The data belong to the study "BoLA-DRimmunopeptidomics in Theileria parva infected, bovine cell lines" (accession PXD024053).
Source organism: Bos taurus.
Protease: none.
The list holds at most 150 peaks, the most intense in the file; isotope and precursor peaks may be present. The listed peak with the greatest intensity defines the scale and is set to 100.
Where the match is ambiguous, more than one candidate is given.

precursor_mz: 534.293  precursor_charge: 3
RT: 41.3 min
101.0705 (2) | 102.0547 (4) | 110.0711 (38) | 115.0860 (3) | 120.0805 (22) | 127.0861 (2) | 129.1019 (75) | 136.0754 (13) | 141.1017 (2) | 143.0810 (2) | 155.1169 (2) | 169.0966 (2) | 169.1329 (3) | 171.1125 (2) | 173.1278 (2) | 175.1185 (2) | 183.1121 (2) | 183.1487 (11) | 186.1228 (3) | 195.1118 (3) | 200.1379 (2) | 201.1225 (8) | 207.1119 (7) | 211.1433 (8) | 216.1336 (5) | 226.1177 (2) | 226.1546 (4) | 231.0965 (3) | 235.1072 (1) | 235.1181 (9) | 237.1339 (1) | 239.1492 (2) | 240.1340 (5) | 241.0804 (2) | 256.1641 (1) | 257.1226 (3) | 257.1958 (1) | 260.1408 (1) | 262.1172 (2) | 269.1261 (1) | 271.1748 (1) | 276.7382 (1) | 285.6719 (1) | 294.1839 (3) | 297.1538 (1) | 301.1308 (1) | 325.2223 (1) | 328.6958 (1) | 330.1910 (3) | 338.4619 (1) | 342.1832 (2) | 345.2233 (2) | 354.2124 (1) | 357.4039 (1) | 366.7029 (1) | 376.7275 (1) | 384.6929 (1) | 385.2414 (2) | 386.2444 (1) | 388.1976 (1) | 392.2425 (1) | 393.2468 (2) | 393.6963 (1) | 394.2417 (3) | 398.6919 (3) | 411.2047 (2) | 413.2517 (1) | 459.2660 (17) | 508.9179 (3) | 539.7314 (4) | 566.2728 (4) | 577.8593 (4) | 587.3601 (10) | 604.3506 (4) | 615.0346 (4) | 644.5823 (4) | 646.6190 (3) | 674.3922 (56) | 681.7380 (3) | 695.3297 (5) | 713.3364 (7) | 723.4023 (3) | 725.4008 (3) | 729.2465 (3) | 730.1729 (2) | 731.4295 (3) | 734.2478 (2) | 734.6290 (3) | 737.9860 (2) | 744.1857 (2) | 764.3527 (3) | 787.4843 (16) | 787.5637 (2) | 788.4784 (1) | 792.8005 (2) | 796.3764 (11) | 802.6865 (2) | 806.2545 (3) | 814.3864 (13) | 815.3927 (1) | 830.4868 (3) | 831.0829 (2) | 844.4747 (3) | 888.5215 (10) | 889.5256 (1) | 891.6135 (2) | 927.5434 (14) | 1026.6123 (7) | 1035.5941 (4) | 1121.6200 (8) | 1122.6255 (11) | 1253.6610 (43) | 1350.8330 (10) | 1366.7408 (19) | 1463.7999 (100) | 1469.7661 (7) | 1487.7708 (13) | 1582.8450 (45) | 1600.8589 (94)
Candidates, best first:
  HPIMSFTISKNGRL [99%]
PTMs: none
Calculated monoisotopic mass: 1599.8555 Da
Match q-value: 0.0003
Protein: WD repeat-containing protein 26 (WDR26, A0AAA9S7S4)
Neutral mass: 1599.857 Da
Stretches of unproven order: G12-R13
Fragment annotation:
  110.0711 imm H
  120.0805 imm F
  173.1278 IS-CO internal
  183.1121 IS-H2O internal
  183.1487 PI-CO internal
  201.1225 IS internal
  207.1119 SF-CO internal
  211.1433 PI internal
  216.1336 SK internal
  235.1072 SF internal
  235.1181 b2
  271.1748 y2-NH3
  285.6719 y5-NH3 2+
  294.1839 y5 2+
  328.6958 y6-H2O 2+
  330.1910 b3-H2O
  342.1832 PIM internal
  345.2233 y3
  394.2417 y7 2+
  398.6919 b7-H2O 2+
  459.2660 y4
  566.2728 b5
  587.3601 y5
  674.3922 y6
  695.3297 b6-H2O
  713.3364 b6
  723.4023 y13-H2O 2+
  787.4843 y7
  796.3764 b7-H2O
  814.3864 b7
  815.3927 b7 13C
  888.5215 y8
  889.5256 y8 13C
  1035.5941 y9
  1122.6255 y10
  1253.6610 y11
  1366.7408 y12
  1463.7999 y13
  1469.7661 b13
  1600.8589 parent